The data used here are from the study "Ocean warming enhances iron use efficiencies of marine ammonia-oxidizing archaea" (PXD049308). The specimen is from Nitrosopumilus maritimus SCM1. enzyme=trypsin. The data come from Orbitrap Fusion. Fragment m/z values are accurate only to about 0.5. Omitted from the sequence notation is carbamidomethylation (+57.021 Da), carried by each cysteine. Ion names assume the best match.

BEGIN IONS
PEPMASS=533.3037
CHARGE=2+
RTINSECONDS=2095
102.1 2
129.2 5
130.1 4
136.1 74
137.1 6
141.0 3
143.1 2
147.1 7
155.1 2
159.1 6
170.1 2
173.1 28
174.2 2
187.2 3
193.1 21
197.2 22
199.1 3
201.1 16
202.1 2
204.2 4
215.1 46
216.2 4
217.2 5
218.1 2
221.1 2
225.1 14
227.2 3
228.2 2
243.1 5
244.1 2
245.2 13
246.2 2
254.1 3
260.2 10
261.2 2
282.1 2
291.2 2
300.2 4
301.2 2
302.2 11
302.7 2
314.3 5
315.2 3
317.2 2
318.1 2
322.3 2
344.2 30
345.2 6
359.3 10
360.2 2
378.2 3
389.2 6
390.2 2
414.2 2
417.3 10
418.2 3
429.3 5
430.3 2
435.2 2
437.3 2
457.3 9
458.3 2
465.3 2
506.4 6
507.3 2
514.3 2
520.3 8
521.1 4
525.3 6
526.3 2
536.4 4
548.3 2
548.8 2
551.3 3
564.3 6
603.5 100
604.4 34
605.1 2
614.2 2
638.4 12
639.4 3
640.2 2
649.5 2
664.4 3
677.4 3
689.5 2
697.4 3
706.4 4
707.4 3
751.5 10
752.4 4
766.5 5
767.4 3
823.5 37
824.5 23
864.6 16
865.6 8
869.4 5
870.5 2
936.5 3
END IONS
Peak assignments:
y1 +K	147.1
y2 +I	260.2
y3 +V	359.3
y4 +F	506.4
y5 +P	603.5
y5^2	302.2
y6 +Y	766.5
y7 +G	823.5
y8 +L	936.5
b2 +EL	243.1
b3 +G	300.2
y1-H2O	129.2
b2-H2O	225.1
b3-H2O	282.1
a2	215.1
a4	435.2
immonium Y	136.1
y3 iso1	360.2
y4 iso1	507.3
y5 iso1	604.4
y6 iso1	767.4
y7 iso1	824.5
Assignment: ELGYPFVIK, confident
Elemental formula: C53H80N10O13
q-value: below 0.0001
Precursor neutral mass: 1064.593 Da